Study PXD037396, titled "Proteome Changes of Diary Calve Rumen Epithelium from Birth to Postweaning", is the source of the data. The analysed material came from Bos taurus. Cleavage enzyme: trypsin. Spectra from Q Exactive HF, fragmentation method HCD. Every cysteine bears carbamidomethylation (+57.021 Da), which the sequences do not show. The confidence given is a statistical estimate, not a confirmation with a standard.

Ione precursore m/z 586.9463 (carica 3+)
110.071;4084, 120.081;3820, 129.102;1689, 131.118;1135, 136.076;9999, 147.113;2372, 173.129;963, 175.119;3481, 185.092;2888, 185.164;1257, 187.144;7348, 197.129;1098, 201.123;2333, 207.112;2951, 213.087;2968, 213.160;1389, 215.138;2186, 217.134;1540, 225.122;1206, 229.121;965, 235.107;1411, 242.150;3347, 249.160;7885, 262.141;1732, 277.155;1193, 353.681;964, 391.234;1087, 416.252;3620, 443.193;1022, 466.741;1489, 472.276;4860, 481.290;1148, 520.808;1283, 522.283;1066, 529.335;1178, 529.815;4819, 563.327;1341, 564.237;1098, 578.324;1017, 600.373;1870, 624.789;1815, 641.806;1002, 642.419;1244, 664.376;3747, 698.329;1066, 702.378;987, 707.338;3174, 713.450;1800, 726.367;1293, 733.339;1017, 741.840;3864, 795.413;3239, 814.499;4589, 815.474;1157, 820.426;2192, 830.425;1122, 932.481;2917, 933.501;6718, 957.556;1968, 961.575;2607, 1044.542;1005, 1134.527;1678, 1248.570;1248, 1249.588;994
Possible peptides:
  YLSFNSDHMTFLQR [confident]
Modified residues: none | Monoisotopic mass: 1757.8195 Da | Error: -1.4 ppm | Backbone bonds with an ion: 9 of 13 | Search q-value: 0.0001 | Neutral mass: 1757.817 Da | Stretches of unproven order: Y1-L2, S6-D7, F11-Q13
Peak identities: imm H 110.071 | imm F 120.081 | imm Y 136.076 | y1 175.119 | a2 249.160 | b2 277.155 | y7++ 466.741 | y4 563.327 | y10++ 624.789 | y5 664.376 | y11++ 698.329 | y12-NH3++ 733.339 | y12++ 741.840 | y6 795.413 | y7 932.481 | y9 1134.527 | y10 1248.570